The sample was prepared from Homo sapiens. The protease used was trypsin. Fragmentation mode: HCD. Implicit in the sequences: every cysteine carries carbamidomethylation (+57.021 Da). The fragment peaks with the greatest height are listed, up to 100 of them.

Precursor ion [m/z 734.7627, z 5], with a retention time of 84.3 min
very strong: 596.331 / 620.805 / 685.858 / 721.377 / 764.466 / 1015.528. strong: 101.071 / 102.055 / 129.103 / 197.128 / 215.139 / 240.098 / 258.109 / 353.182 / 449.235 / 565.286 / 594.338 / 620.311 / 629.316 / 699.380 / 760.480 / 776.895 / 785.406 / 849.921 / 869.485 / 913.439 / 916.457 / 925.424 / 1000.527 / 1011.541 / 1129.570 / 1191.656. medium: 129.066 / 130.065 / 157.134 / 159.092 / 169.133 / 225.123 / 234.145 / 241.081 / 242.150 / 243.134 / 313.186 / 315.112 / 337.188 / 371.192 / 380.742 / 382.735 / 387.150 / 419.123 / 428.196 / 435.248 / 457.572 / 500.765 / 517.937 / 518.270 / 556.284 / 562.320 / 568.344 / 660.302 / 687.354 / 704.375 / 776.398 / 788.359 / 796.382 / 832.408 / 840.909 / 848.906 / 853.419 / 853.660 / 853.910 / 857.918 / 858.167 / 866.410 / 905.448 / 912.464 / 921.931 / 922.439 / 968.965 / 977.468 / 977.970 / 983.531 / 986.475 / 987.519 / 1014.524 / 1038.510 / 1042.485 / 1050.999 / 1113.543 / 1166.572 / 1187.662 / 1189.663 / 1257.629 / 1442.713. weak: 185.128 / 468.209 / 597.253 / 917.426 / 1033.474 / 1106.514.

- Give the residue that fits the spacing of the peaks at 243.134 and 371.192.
  A difference of 128.058 is observed; it matches glutamine (Q), residue mass 128.059.

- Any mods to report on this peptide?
  No modification to report.

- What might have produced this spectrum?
    ELQDEKAELQKICEEQEQALQEMGLHLSQSK | high, 99%

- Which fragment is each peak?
  721.377 y13++; 685.858 y12++; 620.805 y11-NH3++; 629.316 y11++; 215.139 a2; 101.071 imm(Q); 102.055 a1; 785.406 y14++; 776.895 y14-NH3++; 620.311 y11-H2O++; 129.103 y1-H2O; 869.485 y8; 699.380 y6; 849.921 y15++; 913.439 b15-H2O++; 565.286 y10++; 449.235 y4; 258.109 int(EQ); 240.098 int(EQ-H2O); 925.424 b8-H2O; 353.182 b3-H2O; 1129.570 y10; 1000.527 y9; 242.150 int(LQ); 977.970 b16-H2O++ M+1; 857.918 b14++; 922.439 b15++; 848.906 b14-H2O++; 500.765 y9++; 225.123 y4++; 1042.485 b17-NH3++; 562.320 y5; 234.145 y2; 986.475 b16++; 977.468 b16-H2O++; 371.192 b3; 1050.999 b17++; 776.398 y14-H2O++; 157.134 int(AL-CO); 1166.572 b10-H2O; 313.186 int(QAL); 243.134 b2; 704.375 b12-H2O++; 387.150 int(EEQ); 1257.629 y11; 556.284 y10-H2O++; 419.123 int(CEE); 1038.510 b9-H2O; 457.572 y12+++; 796.382 b7-H2O; 435.248 y8++; 905.448 y16-NH3++; 185.128 int(AL); 1106.514 b18-NH3++; 468.209 b4-H2O; 597.253 b5-H2O

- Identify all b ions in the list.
  b2, b3, b14, b15, b16 and b17.

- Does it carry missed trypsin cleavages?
  Missed after K6 and K11; count 2.

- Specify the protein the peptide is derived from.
  RUN and FYVE domain-containing protein 1 (RUFY1, Q96T51), residues 591 to 621.